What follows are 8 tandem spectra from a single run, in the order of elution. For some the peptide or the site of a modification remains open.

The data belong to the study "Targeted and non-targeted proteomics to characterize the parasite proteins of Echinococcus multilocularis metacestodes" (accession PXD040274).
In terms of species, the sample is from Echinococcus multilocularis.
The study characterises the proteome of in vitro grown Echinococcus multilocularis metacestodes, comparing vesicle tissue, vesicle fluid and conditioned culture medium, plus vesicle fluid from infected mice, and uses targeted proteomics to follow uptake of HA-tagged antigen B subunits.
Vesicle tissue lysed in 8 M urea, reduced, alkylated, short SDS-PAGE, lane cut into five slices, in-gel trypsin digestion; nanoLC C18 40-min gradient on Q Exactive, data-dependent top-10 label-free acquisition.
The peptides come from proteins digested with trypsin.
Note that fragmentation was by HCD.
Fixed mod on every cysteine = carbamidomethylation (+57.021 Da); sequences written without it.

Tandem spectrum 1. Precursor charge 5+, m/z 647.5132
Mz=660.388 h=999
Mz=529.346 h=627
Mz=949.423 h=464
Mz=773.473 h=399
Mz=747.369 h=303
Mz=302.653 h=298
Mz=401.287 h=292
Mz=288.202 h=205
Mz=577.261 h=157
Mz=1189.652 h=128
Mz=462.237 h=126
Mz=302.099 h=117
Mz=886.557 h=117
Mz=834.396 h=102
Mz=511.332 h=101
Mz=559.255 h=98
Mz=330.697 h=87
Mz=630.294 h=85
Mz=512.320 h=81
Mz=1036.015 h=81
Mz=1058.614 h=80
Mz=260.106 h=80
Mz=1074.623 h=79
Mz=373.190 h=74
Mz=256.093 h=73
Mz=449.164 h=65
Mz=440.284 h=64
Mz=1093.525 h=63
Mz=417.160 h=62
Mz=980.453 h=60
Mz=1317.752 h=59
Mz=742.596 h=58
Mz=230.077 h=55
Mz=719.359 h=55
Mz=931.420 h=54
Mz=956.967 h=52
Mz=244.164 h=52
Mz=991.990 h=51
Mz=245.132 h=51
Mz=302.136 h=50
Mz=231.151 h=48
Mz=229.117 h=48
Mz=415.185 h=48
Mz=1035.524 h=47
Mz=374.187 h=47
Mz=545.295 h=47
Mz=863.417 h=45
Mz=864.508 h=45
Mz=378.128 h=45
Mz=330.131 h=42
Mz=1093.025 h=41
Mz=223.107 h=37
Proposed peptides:
  KAFDDAVSDVDSANDDSYKDSTLIMQLLR as its M+1 isotope - near certain
Peak assignments:
y2 288.202
y3 401.287
y4 529.346
y5 660.388
y5^2+ 330.697
y6 773.473
y7 886.557
y9 1074.623
y10 1189.652
y11 1317.752
y17^2+ 991.990
y18^2+ 1035.524
y19^2+ 1093.025
b4 462.237
b5 577.261
b7 747.369
b7^2+ 374.187
b8 834.396
b9 949.423
y4-18 511.332
y4-17 512.320
b4-17^2+ 223.107
b5-18 559.255
b6-18 630.294
b9-18 931.420
int ND 230.077
int IM 245.132
int MQ 260.106
int DDA 302.099
int VSD 302.136
int DVD 330.131
int IMQ 373.190
int FDD 378.128
int SDVD 417.160
int AFDD 449.164
y19^2+ isotope 1093.525

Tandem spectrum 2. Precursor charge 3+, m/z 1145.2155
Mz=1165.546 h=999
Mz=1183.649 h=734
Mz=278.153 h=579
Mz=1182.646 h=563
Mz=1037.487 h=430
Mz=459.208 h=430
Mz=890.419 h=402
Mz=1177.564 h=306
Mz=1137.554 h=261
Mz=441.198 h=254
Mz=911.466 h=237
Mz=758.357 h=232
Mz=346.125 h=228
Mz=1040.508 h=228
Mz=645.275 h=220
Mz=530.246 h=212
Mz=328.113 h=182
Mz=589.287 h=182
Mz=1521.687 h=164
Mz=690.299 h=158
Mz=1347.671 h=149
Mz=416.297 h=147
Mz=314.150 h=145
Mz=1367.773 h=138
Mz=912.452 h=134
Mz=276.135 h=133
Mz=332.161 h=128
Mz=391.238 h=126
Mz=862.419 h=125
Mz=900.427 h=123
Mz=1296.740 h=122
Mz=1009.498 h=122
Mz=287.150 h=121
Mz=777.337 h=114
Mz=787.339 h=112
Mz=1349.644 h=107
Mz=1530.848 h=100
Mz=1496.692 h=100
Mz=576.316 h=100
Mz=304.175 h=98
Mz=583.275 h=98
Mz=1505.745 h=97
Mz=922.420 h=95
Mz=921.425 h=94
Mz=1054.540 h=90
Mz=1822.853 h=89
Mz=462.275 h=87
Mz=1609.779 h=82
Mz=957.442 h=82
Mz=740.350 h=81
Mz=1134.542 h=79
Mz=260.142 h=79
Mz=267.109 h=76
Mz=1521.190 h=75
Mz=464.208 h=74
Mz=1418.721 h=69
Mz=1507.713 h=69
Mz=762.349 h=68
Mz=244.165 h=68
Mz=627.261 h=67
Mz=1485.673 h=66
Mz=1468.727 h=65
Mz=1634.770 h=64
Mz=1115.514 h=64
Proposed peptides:
  FRCPESLFQPSFLGMESAGIHESTFNAIMK as its M+2 isotope - near certain
Peak assignments:
y2 278.153
y3 391.238
y4 462.275
y5 576.316
y8 911.466
y9 1040.508
y10 1177.564
y10^2+ 589.287
y12 1347.671
y13 1418.721
y14 1505.745
y15 1634.770
y17 1822.853
b2 304.175
b3 464.208
b5 690.299
b6 777.337
b7 890.419
b8 1037.487
b9 1165.546
b9^2+ 583.275
b11 1349.644
b12 1496.692
b13 1609.779
b26^2+ 1485.673
b27^2+ 1521.190
y2-18 260.142
b2-17 287.150
b12-17^2+ 740.350
a7 862.419
a8 1009.498
a9 1137.554
int HE 267.109
int FQ 276.135
int PSF-18 314.150
int PSF 332.161
b27^2+ isotope 1521.687

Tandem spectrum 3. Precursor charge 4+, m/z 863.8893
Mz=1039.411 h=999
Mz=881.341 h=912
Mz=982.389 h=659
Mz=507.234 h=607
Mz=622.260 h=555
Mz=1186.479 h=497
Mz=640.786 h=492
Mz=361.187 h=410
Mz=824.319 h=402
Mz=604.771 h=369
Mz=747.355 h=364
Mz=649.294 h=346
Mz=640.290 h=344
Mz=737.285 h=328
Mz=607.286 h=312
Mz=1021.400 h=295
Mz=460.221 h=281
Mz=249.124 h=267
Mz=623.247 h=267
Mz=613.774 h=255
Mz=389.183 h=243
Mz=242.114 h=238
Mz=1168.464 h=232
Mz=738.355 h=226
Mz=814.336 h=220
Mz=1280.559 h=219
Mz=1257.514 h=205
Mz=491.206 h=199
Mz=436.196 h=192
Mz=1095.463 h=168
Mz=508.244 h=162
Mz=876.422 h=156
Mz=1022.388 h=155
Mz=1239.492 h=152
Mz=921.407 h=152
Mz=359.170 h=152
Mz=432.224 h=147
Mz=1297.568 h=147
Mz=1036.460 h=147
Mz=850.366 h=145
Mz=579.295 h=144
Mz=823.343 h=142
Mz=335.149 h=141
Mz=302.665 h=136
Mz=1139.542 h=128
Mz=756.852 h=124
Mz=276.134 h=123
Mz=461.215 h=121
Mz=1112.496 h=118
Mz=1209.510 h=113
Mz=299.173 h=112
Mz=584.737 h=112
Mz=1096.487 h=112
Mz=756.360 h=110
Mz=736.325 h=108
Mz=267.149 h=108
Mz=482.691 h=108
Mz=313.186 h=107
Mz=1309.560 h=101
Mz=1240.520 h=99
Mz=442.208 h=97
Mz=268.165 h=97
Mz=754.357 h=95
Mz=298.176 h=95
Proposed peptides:
  QTFPGHESDINAITFFPSGFAFGTGSDDATCR as its M+2 isotope - near certain
Peak assignments:
y2 335.149
y3 436.196
y4 507.234
y5 622.260
y6 737.285
y7 824.319
y8 881.341
y9 982.389
y10 1039.411
y11 1186.479
y12 1257.514
y16^2+ 823.343
b10 1112.496
b11^2+ 613.774
b12 1297.568
b12^2+ 649.294
b14^2+ 756.360
y9-18^2+ 482.691
y10-18 1021.400
y10-17 1022.388
y11-18 1168.464
y11-18^2+ 584.737
y16-18^2+ 814.336
b3-18 359.170
b9-18^2+ 491.206
b10-17 1095.463
b11-17 1209.510
b11-18^2+ 604.771
b12-17 1280.559
b12-18^2+ 640.290
b12-17^2+ 640.786
b14-18^2+ 747.355
int PSG 242.114
int TF 249.124
int GFA 276.134
int INA 299.173
int FPSG 389.183
int PSGFA 460.221
int PSGFAF 607.286

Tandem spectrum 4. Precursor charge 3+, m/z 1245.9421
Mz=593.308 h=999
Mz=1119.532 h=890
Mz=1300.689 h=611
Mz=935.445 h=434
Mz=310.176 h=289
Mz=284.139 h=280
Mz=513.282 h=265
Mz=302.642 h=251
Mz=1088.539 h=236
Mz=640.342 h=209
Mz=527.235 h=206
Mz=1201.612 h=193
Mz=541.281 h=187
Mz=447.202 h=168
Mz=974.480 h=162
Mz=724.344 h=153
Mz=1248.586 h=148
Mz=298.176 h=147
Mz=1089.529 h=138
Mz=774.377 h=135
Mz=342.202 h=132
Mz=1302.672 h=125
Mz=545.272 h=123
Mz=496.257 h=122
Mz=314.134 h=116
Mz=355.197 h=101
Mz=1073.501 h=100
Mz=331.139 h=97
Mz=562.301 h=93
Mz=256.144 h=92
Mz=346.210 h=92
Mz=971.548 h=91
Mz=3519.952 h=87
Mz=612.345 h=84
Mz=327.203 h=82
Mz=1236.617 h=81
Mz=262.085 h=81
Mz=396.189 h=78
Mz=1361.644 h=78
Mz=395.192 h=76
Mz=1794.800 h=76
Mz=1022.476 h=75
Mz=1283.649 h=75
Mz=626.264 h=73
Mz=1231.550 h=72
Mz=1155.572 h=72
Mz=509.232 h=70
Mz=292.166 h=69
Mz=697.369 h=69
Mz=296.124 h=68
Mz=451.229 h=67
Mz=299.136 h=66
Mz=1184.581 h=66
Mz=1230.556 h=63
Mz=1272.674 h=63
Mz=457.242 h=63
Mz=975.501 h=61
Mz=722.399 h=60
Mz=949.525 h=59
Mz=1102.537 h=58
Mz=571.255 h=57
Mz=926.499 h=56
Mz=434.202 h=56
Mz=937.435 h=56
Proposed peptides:
  KVGYNPDTVNIVPISGWVGDNM[Oxidation]LEPSPNMPWYK as its M+2 isotope - near certain
Peak assignments:
y2 310.176
y3 496.257
y4 593.308
y5 724.344
y7 935.445
y8 1022.476
y9 1119.532
y10 1248.586
y11 1361.644
y15 1794.800
b5 562.301
b7 774.377
b9 974.480
b10 1088.539
b11 1201.612
b12 1300.689
y2-18 292.166
y10-18 1230.556
y10-17 1231.550
b5-17 545.272
b11-17 1184.581
b12-17 1283.649
int PW-28 256.144
int NM[Oxidation] 262.085
int PW 284.139
int PDT-18 296.124
int PIS 298.176
int SPN 299.136
int PDT 314.134
int VNI 327.203
int SGW 331.139
int PISG 355.197
int PSPN 396.189
int VGYN 434.202
int PWY 447.202
int PISGWV 640.342

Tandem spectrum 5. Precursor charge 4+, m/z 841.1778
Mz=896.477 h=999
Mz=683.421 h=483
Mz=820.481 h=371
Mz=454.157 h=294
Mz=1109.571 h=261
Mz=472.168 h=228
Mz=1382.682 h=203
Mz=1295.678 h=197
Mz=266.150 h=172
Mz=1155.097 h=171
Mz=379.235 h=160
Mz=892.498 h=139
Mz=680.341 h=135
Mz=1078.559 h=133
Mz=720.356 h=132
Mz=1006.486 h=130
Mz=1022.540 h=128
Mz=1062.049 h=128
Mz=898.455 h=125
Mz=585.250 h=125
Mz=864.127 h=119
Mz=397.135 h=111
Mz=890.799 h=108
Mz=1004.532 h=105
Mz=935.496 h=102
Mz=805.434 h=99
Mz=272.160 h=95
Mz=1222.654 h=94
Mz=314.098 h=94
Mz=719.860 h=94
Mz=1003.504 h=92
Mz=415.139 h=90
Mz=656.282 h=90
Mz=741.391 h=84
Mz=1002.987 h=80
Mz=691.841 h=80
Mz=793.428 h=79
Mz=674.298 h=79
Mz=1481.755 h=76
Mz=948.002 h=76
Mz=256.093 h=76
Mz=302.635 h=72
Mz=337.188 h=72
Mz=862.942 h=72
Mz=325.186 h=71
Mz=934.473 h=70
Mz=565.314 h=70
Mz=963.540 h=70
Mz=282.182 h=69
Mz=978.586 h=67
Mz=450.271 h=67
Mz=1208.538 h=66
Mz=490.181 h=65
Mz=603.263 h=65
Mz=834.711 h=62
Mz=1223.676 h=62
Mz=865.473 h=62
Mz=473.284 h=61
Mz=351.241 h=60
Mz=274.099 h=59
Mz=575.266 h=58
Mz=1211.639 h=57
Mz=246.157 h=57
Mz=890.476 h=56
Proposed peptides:
  ESDTGLAPPALWDLVADKVCLSSDHPLQVAR as its M+1 isotope - near certain
Peak assignments:
y2 246.157
y4 473.284
y6 683.421
y7 820.481
y8 935.496
y9 1022.540
y10 1109.571
y11 1222.654
y12 1382.682
y12^2+ 691.841
y13 1481.755
y13^2+ 741.391
y14^2+ 805.434
y15^2+ 862.942
y16^2+ 898.455
y17^2+ 948.002
y18^2+ 1004.532
y19^2+ 1062.049
y20^2+ 1155.097
y21^2+ 1211.639
y23^2+ 1295.678
y23^3+ 864.127
y24^3+ 896.477
b5 490.181
b6 603.263
b7 674.298
b3-18 314.098
b4-18 415.139
b5-18 472.168
b6-18 585.250
b7-18 656.282
a6 575.266
int APP 266.150
int TGL 272.160
int LAP 282.182
int APPA 337.188
int LAPP 379.235
int PPALW 565.314
int PPALWD 680.341

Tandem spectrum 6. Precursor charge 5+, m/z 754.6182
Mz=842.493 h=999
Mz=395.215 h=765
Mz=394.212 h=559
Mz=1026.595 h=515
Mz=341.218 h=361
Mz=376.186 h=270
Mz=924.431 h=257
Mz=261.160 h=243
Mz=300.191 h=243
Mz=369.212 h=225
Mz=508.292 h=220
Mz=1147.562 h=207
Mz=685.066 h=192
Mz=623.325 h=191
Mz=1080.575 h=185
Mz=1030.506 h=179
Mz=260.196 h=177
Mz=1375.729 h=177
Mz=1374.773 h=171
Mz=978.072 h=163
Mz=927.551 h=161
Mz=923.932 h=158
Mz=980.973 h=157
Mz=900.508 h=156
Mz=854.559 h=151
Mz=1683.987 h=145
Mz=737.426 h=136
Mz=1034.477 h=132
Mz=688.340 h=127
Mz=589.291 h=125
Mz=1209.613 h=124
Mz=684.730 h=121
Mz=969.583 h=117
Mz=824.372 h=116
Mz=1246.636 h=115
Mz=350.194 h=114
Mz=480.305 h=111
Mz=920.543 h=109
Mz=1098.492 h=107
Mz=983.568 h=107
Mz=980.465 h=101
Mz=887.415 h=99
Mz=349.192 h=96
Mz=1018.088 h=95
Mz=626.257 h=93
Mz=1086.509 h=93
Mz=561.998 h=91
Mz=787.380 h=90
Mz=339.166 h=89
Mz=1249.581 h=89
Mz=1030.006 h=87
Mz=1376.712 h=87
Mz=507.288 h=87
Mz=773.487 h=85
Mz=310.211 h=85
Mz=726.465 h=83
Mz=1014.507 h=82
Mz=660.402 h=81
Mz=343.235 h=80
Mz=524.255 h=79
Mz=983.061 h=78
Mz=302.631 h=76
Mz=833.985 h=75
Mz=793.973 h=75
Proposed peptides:
  FLDNVSDKDIVELNIPTGIPLVYELDKNLRPVK as its M+2 isotope - likely
  FLDNVSDKDIVELN[Deamidated]IPTGIPLVYELDKNLRPVK as its M+1 isotope - long shot
Deamidation and a 13C precursor both add about 1 Da.
Peak assignments (first sequence):
y3 343.235
y6 726.465
y7 854.559
y8 969.583
y11 1374.773
y12^2+ 737.426
y13^2+ 793.973
y14 1683.987
y14^2+ 842.493
y14^3+ 561.998
y16^2+ 927.551
y17^2+ 978.072
y18^2+ 1026.595
y18^3+ 684.730
b2 261.160
b3 376.186
b5 589.291
b9 1034.477
b10 1147.562
b11 1246.636
b12^2+ 688.340
y14-17^2+ 833.985
y18-17^2+ 1018.088
int PLV 310.211
int LNI 341.218
int IPTG 369.212
y18^3+ isotope 685.066

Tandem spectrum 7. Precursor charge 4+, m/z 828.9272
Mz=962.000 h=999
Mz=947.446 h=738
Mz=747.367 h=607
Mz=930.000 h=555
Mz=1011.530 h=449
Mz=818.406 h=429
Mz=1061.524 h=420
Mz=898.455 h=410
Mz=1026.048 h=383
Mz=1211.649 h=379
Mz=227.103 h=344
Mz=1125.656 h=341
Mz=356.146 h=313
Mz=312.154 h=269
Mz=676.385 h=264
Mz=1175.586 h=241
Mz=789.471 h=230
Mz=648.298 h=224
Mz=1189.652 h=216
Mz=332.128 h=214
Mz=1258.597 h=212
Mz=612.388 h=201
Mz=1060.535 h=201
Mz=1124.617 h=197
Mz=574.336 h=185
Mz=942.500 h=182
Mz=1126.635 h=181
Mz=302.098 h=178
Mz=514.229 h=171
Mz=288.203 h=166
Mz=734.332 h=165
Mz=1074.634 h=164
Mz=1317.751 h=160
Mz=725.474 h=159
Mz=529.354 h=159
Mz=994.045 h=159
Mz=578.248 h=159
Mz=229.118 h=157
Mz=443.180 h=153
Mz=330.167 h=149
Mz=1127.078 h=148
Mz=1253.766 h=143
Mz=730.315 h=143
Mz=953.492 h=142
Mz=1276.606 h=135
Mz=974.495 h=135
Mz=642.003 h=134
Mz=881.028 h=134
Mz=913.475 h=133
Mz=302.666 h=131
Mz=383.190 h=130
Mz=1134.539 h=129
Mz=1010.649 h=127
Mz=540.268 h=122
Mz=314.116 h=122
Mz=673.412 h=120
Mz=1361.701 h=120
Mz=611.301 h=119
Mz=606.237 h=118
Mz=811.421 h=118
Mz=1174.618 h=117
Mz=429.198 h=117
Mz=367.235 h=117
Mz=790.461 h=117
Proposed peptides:
  KAFDDAVAELDTLPEESYKDATLIM[Oxidation]QLLR as its M+1 isotope - near certain
Peak assignments:
y2 288.203
y4 529.354
y5 676.385
y6 789.471
y9 1074.634
y10 1189.652
y11 1317.751
y15^2+ 913.475
y16^2+ 962.000
b6 648.298
b7 747.367
b8 818.406
b9 947.446
b10 1060.535
b12 1276.606
y10-64 1125.656
y11-64 1253.766
y16-64^2+ 930.000
y16-17^2+ 953.492
y20-17^2+ 1174.618
b12-18 1258.597
int DDA 302.098
int LDT-18 312.154
int LDT 330.167
int PEE 356.146
int AELD 429.198
int PEES 443.180
int PEESY 606.237
int PEESYK 734.332

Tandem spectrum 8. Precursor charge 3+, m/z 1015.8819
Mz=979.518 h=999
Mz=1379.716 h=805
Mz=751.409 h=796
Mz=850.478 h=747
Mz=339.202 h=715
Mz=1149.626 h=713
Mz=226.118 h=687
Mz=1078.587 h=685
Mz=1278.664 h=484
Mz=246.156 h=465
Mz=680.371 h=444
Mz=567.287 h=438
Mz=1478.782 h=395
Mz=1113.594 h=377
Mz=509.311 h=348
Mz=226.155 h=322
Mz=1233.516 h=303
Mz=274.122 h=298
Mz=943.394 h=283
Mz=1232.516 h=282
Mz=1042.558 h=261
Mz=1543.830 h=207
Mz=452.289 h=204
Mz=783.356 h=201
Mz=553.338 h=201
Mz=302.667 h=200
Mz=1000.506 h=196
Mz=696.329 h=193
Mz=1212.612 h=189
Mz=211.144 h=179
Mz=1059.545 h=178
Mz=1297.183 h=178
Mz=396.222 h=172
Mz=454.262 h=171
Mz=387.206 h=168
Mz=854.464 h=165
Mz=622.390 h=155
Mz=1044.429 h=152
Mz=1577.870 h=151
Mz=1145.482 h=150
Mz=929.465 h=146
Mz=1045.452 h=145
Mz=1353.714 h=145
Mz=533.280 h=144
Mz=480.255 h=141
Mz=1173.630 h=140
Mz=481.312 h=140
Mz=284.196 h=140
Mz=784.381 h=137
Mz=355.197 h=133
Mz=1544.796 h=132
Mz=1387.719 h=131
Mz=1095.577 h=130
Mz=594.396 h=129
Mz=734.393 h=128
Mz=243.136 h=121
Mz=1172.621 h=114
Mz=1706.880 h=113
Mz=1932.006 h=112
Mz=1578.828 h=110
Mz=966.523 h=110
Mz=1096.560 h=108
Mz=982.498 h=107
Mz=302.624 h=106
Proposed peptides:
  IPQLGLGTFDAPKEVVTEAVEVAISTGFR as its M+1 isotope - near certain
Peak assignments:
y4 480.255
y5 567.287
y6 680.371
y7 751.409
y8 850.478
y9 979.518
y10 1078.587
y11 1149.626
y12 1278.664
y13 1379.716
y14 1478.782
y16 1706.880
y18^2+ 966.523
y20^2+ 1059.545
y25^2+ 1297.183
y26^2+ 1353.714
b2 211.144
b3 339.202
b4 452.289
b5 509.311
b6 622.390
b10 1042.558
b11 1113.594
b14^2+ 734.393
b11-18 1095.577
b11-17 1096.560
a5 481.312
a6 594.396
int PQ 226.118
int PK 226.155
int LGL 284.196
int PKE 355.197
int PQLG 396.222
int PKEV 454.262